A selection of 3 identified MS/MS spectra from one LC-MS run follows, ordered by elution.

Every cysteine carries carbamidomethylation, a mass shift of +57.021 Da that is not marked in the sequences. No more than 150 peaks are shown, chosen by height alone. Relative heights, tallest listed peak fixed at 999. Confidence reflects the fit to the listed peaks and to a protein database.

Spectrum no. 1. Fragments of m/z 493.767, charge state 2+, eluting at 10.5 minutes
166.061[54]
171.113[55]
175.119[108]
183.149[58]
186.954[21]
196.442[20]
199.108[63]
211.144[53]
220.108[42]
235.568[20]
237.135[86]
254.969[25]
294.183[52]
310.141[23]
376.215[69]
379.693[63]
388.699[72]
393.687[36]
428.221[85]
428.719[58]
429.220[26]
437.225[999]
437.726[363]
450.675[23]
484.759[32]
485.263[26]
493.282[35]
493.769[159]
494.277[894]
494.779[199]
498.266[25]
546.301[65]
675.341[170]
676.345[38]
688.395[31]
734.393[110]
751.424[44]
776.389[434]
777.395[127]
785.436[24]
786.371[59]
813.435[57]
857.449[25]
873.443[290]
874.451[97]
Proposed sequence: IPTEENKR, near certain, 99%
Share of listed intensity explained: 65%
Bond coverage: 5 of 7
Peak labels:
y1 175.119
y4 546.301
y5 675.341
y6 776.389
y6^2 388.699
y7 873.443
y7^2 437.225
b2 211.144
y6-18^2 379.693
y7-18^2 428.221
b3-18 294.183
a2 183.149
precursor-18^2 484.759
precursor^2 493.769
PT-28 internal 171.113
PT internal 199.108
y7-18^2+i 428.719
y7-18^2+2i 429.220
y7^2+i 437.726
precursor-18^2+i 485.263
y5+i 676.345
y6+i 777.395
y7+i 874.451

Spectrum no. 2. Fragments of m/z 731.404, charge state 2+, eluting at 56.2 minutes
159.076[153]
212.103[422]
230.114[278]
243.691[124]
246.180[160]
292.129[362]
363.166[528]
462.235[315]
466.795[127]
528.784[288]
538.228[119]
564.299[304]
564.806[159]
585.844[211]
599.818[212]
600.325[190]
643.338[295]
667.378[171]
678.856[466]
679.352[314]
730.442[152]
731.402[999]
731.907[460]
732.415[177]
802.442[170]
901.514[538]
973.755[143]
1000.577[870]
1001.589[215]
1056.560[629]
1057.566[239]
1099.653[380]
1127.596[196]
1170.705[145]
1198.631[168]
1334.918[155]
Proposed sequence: GAYAVVVERPVSSK, very likely, 90%
Share of listed intensity explained: 50%
Bond coverage: 6 of 13
Peak labels:
y7 802.442
y8 901.514
y9 1000.577
y10 1099.653
y11^2 585.844
y12^2 667.378
b3 292.129
b4 363.166
b5 462.235
precursor^2 731.402
precursor^2+i 731.907
precursor^2+2i 732.415
y9+i 1001.589

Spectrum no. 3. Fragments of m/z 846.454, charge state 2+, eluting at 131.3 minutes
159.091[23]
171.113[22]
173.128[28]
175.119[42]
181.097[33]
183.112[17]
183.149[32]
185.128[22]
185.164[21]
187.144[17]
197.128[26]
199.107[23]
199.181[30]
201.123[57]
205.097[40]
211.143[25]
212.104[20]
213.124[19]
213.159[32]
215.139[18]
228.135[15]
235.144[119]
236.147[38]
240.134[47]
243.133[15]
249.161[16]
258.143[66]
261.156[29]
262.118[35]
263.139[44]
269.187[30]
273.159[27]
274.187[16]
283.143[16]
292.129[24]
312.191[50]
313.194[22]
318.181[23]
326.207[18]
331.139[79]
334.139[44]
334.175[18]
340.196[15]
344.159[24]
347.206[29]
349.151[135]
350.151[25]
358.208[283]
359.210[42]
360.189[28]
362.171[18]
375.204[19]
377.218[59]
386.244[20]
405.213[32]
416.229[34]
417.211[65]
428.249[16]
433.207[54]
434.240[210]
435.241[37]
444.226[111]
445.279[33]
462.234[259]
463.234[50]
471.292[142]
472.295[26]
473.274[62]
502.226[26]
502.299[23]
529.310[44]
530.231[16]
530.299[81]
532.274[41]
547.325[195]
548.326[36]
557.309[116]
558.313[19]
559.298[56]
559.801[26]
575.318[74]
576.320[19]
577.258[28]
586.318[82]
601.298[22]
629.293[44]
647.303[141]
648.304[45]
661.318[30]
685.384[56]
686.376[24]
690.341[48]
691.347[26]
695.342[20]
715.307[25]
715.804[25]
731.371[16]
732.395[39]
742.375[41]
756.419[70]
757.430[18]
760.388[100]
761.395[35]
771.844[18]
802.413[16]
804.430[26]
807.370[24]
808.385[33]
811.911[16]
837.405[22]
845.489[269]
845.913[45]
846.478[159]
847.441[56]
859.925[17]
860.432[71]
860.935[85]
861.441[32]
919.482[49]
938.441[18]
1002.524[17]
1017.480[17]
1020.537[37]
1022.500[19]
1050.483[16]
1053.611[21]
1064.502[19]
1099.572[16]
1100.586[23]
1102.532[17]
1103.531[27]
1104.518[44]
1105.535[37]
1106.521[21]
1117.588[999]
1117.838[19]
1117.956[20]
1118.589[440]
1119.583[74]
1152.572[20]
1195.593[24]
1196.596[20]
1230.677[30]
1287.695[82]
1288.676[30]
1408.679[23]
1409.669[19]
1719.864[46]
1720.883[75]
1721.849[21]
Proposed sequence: LSGFGIPTYAVDLPGGK, near certain, 99%
Share of listed intensity explained: 60%
Bond coverage: 13 of 16
Peak labels:
y3 261.156
y4 358.208
y5 471.292
y6 586.318
y7 685.384
y8 756.419
y9 919.482
y10 1020.537
y11 1117.588
y11^2 559.298
y12 1230.677
y13 1287.695
b2 201.123
b3 258.143
b4 405.213
b5 462.234
b6 575.318
y4-18 340.196
y10-18 1002.524
y11-18 1099.572
b2-18 183.112
b3-18 240.134
b5-18 444.226
b6-18 557.309
a2 173.128
a4 377.218
a5 434.240
a6 547.325
GI internal 171.113
PT-18 internal 181.097
IP-28 internal 183.149
PT internal 199.107
GF internal 205.097
IP internal 211.143
PGG internal 212.104
GFG internal 262.118
SGF internal 292.129
IPT internal 312.191
FGI internal 318.181
YAV internal 334.175
PTY-18 internal 344.159
SGFG internal 349.151
PTY internal 362.171
GFGI internal 375.204
PTYA internal 433.207
PTYAV internal 532.274
PTYAVD internal 647.303
IPT internal+i 313.194
SGFG internal+i 350.151
y4+i 359.210
a5+i 435.241
b5+i 463.234
y5+i 472.295
a6+i 548.326
b6-18+i 558.313
y11^2+i 559.801
b6+i 576.320
PTYAVD internal+i 648.304
y11+i 1118.589
y11+2i 1119.583

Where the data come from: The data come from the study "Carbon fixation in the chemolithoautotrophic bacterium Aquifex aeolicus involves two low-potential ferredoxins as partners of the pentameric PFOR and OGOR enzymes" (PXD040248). In terms of species, the sample is from Aquifex aeolicus. Conditions of this sample: strain: VF5; material: cells; medium: SME mineral medium with H2/CO2 and thiosulfate; time: late exponential phase; extract: soluble fraction. The peptides come from proteins digested with trypsin. Instrument: Q Exactive, HCD.